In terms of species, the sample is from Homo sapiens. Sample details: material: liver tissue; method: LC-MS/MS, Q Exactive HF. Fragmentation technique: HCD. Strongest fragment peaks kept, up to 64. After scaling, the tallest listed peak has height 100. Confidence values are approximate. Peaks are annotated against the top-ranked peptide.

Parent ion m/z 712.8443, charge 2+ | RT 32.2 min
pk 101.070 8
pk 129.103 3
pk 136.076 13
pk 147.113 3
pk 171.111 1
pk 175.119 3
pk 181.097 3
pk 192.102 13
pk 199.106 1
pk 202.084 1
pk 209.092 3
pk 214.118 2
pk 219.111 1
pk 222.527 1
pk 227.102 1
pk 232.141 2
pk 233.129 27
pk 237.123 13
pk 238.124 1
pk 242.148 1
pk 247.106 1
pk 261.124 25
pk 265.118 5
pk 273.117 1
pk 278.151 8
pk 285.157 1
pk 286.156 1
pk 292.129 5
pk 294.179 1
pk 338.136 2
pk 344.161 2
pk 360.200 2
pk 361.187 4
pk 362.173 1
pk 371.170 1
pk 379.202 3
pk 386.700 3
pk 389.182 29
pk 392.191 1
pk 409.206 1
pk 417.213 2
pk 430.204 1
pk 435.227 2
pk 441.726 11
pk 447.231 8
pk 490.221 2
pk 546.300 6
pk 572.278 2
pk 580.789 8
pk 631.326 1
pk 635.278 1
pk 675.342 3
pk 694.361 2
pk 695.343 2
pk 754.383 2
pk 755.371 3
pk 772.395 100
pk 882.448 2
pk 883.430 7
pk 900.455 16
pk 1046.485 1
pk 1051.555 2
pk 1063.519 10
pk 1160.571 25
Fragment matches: y1 175.119; y2 232.141; y3 360.200; y4 447.231; y5 546.300; y6 675.342; y7 772.395; y7^2 386.700; y8 900.455; y9 1063.519; y10 1160.571; y10^2 580.789; b2 265.118; b3 362.173; y4-NH3 430.204; y7-H2O 754.383; y7-NH3 755.371; y8-H2O 882.448; y8-NH3 883.430; y8-H2O^2 441.726; y9-NH3 1046.485; y10-NH3^2 572.278; b2-H2O 247.106; b3-H2O 344.161; b5-H2O 635.278; a2 237.123; internal PE-H2O 209.092; internal PE 227.102; internal PY-CO 233.129; internal PY 261.124; internal YQ 292.129; internal PYQ 389.182; immonium Q 101.070; immonium Y 136.076
Best candidate: YTPYQPEVSQGR
How sure: near certain, 99%
Modifications: none
Chemical formula: C63H93N17O21
Theoretical neutral mass: 1423.6732 Da
Bonds covered: 10 of 11
Protein: Glycine dehydrogenase (decarboxylating), mitochondrial (GLDC, P23378)
Position in protein: 161-172
Organism: Homo sapiens
Residues the ladder does not order: Y1-T2